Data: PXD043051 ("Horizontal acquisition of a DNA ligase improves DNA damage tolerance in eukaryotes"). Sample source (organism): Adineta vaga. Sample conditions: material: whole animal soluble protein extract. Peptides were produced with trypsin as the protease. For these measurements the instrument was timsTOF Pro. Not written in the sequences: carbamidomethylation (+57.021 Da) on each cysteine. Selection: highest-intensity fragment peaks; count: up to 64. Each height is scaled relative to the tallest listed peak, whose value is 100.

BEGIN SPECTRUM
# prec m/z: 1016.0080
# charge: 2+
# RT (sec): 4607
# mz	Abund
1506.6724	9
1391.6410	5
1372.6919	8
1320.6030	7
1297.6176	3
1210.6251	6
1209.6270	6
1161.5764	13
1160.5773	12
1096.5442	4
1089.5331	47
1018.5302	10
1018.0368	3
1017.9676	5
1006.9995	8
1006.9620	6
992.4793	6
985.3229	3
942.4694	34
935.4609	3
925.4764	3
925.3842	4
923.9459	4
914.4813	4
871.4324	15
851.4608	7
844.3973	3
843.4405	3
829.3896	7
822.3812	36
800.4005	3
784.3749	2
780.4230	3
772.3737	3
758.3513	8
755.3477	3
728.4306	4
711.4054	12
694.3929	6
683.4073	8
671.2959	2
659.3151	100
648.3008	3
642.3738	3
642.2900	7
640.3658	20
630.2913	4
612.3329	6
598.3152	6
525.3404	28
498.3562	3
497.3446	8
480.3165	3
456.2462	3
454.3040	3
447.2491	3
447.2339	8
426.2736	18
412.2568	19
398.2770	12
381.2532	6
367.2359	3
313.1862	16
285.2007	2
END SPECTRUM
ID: AIGALVDACAPGLYPDWNK [99%]
Elemental formula: C92H139N23O27S
Calculated mass: 2029.9931 Da
Error: +4.1 ppm
Share of listed intensity explained: 75%
Bond coverage: 13 of 18
Observed mass: 2030.001 Da
Fragment annotation: 659.3151 -> y(5)+ | 1089.5331 -> y(9)+ | 822.3812 -> y(6)+ | 942.4694 -> b(10)+ | 525.3404 -> b(6)+ | 640.3658 -> b(7)+ | 426.2736 -> b(5)+ | 313.1862 -> b(4)+ | 871.4324 -> b(9)+ | 1161.5764 -> y(10)+ M+1 | 711.4054 -> b(8)+ | 1160.5773 -> y(10)+ | 398.2770 -> a(5)+ | 1506.6724 -> y(13)+ | 1372.6919 -> b(14)+ | 497.3446 -> a(6)+ | 447.2339 -> y(3)+ | 1006.9995 -> prec-H2O++ | 683.4073 -> a(8)+ | 1320.6030 -> y(11)+ | 642.2900 -> y(5)-NH3+ | 1210.6251 -> b(13)+ M+1 | 992.4793 -> y(8)+ | 1209.6270 -> b(13)+ | 1391.6410 -> y(12)+ | 923.9459 -> y(17)++ | 1096.5442 -> b(12)+ | 914.4813 -> a(10)+ | 935.4609 -> y(7)+ | 843.4405 -> a(9)+